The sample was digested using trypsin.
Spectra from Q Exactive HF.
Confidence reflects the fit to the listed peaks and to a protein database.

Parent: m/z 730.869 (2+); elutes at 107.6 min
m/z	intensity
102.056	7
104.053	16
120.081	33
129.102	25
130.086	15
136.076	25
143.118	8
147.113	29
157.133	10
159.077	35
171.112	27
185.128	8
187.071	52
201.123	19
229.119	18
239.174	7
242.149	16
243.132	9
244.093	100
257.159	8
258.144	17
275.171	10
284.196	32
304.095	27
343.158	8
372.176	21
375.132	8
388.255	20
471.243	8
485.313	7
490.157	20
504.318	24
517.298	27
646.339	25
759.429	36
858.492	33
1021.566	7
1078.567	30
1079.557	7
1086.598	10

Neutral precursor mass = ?
A neutral mass of 1459.723 Da follows from (m/z − 1.00728) × 2.

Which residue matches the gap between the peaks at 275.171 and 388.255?
The observed gap, 113.084, agrees with the residue mass of leucine or isoleucine (L/I), 113.084.

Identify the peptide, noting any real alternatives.
DAGMDIVIEELQK (99%)

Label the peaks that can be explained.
{"102.056": "imm. E", "104.053": "imm. M", "129.102": "y1-H2O", "130.086": "y1-NH3", "147.113": "y1", "159.077": "a2", "187.071": "b2", "201.123": "int(DI-CO)", "229.119": "int(DI)", "242.149": "int(LQ)", "243.132": "int(IE)", "244.093": "b3", "257.159": "y2-H2O", "258.144": "y2-NH3", "275.171": "y2", "304.095": "int(GMD)", "372.176": "int(IEE)", "375.132": "b4", "388.255": "y3", "471.243": "int(VIEE)", "490.157": "b5", "517.298": "y4", "646.339": "y5", "759.429": "y6", "858.492": "y7", "1086.598": "y9"}